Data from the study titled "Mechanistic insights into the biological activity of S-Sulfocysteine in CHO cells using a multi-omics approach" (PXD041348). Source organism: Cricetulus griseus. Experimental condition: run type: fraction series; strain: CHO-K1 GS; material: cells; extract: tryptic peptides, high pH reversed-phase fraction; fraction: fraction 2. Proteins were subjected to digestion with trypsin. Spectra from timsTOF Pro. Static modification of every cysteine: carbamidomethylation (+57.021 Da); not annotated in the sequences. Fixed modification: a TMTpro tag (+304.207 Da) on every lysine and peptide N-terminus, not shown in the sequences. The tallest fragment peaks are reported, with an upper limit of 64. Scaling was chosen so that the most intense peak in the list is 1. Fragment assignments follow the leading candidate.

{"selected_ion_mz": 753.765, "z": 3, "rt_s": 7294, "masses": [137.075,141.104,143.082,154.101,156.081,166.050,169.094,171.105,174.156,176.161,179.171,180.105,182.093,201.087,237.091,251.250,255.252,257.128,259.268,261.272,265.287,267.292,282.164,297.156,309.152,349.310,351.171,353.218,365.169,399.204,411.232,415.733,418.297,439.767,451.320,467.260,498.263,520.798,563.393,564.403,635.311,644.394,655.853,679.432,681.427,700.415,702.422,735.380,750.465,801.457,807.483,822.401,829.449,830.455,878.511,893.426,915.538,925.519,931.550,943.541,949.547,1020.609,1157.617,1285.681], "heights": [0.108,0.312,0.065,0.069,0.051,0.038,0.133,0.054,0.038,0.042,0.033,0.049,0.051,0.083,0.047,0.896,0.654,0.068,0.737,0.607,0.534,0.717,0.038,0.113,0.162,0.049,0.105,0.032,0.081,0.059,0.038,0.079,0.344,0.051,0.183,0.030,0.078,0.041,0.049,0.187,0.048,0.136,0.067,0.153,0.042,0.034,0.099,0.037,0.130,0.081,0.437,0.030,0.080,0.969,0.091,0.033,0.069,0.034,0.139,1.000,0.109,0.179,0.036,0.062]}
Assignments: y1 +K 451.320, y2 +L 564.403, y3 +D 679.432, y4 +A 750.465, y5 +G 807.483, y6 2+ +A 439.767, y8 +AA 1020.609, b1 +L 418.297, b3 +PE 644.394, b5 +GE 830.455, b6 +L 943.541, y7-H2O 931.550, b6-H2O 925.519, PAQ internal 297.156
Sequences that fit:
1) LPEGELPAQAAAGADLK: 99%
Calculated mass: 2258.2767 Da
Explained intensity: 36%
Bonds covered: 11 of 16
Order not fixed by the main ion series: P2-E3, G4-E5, P7-Q9